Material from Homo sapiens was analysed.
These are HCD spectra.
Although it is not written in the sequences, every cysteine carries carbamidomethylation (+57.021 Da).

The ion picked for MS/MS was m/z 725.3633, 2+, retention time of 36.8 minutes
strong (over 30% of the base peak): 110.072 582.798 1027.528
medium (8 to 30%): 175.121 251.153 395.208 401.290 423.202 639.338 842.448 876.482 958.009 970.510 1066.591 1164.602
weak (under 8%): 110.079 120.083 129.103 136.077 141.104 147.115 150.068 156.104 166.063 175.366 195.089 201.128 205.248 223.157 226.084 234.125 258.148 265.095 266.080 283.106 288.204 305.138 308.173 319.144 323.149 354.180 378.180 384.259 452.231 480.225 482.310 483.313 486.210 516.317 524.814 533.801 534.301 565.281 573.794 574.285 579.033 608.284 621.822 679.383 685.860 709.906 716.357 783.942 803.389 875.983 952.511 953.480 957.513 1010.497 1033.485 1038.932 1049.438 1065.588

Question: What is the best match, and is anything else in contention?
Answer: GDIHGQYYDLLR (0.99)

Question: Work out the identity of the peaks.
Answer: y1 at 175.121; y2 at 288.204; y3 at 401.290; y4 at 516.317; y5 at 679.383; y6 at 842.448; y7 at 970.510; y8 at 1027.528; y9^2 at 582.798; y10^2 at 639.338; b4 at 423.202; b5 at 480.225; b6 at 608.284; b9 at 1049.438; y3-NH3 at 384.259; y7-NH3 at 953.480; y8-NH3 at 1010.497; y9-H2O^2 at 573.794; y9-NH3^2 at 574.285; a3 at 258.148; a4 at 395.208; a5 at 452.231; prec-H2O^2 at 716.357; internal-HG at 195.089; internal-IH-CO at 223.157; internal-IH at 251.153; internal-IHG at 308.173; internal-HGQ at 323.149; internal-HGQY at 486.210; immonium H at 110.072; immonium Y at 136.077

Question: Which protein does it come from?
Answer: Serine/threonine-protein phosphatase PP1-alpha catalytic subunit (PPP1CA, P62136), residues 63 to 74 (other genes whose proteins hold it: 1).

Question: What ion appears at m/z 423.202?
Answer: The peak at m/z 423.202 is b4: the first 4 residues (GDIH), charge 1+.